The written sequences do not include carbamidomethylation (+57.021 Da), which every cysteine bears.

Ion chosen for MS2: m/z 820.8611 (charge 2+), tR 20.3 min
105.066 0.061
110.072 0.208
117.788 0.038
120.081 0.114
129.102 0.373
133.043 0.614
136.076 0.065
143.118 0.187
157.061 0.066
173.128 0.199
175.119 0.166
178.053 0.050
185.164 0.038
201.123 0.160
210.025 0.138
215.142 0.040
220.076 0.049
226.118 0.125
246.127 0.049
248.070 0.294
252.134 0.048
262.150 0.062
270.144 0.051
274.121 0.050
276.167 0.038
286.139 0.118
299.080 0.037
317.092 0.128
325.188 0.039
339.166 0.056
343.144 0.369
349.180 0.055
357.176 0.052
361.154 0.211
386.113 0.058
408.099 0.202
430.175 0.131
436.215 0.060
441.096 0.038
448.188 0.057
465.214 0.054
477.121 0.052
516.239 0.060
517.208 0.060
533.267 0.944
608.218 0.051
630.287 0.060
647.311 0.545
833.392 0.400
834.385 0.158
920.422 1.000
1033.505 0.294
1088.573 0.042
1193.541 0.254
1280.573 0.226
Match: LSCSCISWNPSSSR, probability 0.99
Modifications: only the fixed ones | Formula: C66H105N21O24S2 | Monoisotopic mass: 1639.7083 Da | Error: -0.4 ppm | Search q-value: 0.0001 | From protein: Nucleoporin SEH1 (SEH1L, Q96EE3) | Observed mass: 1639.708 Da | Residues whose order the peaks leave open: L1-S2
Annotated peaks:
175.119  y1
262.150  y2
349.180  y3
436.215  y4
533.267  y5
647.311  y6
833.392  y7
920.422  y8
1033.505  y9
1193.541  y10
1280.573  y11
201.123  b2
361.154  b3
448.188  b4
608.218  b5
516.239  y5-NH3
630.287  y6-NH3
343.144  b3-H2O
430.175  b4-H2O
173.128  a2
220.076  int(SC-CO)
246.127  int(CI-CO)
248.070  int(SC)
274.121  int(CI)
408.099  int(CSC)
133.043  immonium C(cam)

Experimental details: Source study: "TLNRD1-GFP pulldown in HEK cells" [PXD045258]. Origin (species): Homo sapiens. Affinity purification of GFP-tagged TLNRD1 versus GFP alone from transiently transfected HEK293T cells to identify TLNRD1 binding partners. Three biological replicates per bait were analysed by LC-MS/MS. The sample was digested using trypsin. Spectra were acquired by HCD fragmentation; the instrument was Orbitrap Fusion Lumos.